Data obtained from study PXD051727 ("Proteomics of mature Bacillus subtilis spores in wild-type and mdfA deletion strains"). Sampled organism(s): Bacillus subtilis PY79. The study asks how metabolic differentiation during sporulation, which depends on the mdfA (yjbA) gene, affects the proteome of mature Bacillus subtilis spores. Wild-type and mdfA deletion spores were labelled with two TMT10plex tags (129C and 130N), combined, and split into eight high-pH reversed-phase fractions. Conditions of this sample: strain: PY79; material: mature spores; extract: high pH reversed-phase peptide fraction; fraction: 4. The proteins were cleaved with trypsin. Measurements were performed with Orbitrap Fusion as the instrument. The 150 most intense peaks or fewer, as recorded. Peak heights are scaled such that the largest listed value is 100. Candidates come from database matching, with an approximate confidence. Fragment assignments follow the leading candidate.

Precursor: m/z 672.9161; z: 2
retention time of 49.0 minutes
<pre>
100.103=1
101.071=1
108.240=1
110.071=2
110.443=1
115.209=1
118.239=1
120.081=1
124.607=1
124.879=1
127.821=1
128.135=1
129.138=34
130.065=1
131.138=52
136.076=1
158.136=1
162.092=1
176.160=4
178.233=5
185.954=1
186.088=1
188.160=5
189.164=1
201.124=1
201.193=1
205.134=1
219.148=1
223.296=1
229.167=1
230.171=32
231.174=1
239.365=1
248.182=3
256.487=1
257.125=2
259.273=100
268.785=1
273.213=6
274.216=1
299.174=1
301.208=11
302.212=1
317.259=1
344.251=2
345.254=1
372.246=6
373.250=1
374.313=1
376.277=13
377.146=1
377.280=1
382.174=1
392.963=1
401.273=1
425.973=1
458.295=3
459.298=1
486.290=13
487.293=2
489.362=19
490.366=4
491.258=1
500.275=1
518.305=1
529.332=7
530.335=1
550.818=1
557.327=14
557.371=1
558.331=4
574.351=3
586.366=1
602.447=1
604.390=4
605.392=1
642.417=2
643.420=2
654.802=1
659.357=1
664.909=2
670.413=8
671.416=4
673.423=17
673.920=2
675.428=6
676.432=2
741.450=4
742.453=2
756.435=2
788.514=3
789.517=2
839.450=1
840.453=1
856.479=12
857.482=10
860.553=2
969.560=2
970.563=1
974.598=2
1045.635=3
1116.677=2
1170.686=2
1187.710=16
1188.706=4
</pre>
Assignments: reporter (128.135), reporter (129.138), reporter (131.138), whole tag (230.171), whole tag+i (231.174), int ANA (257.125), a(1) (273.213), a(1)+i (274.216), int NAI (299.174), b(1) (301.208), b(1)+i (302.212), a(2) (344.251), a(2)+i (345.254), b(2) (372.246), b(2)+i (373.250), y(1) (376.277), y(1)+i (377.280), a(3) (458.295), a(3)+i (459.298), b(3) (486.290), b(3)+i (487.293), y(2) (489.362), y(2)+i (490.366), a(4) (529.332), a(4)+i (530.335), b(4) (557.327), b(4)+i (558.331), y(3) (604.390), y(3)+i (605.392), a(5) (642.417), b(5) (670.413), b(5)+i (671.416), y(4) (675.428), y(4)+i (676.432), b(6) (741.450), b(6)+i (742.453), y(5) (788.514), y(5)+i (789.517), b(7)-NH3 (839.450), b(7)-NH3+i (840.453), b(7) (856.479), b(7)+i (857.482), b(8) (969.560), b(8)+i (970.563)
Peptide: [TMT6plex]-AANAIADIK[TMT6plex]
Certainty: confident, 99%
Calculated mass: 1343.8178 Da
Backbone bonds with an ion: 8 of 8
From protein: 4-hydroxy-3-methylbut-2-en-1-yl diphosphate synthase (flavodoxin) (ispG, P54482)
Species: Bacillus subtilis
Neutral mass: 1343.818 Da